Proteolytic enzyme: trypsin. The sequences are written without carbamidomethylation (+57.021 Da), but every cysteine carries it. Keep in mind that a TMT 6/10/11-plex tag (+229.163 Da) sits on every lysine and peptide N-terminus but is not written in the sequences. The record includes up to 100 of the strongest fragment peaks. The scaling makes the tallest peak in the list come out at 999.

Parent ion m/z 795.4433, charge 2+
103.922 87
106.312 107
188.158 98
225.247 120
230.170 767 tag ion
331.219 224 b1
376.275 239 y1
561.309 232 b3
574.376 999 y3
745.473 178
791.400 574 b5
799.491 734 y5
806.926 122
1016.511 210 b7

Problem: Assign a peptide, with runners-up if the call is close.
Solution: TTETEPQPTK (prob. 0.99)

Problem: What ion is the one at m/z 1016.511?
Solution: It is b7 at m/z 1016.511: the first 7 residues (TTETEPQ), charge 1+.

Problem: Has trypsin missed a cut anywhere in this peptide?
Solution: None present.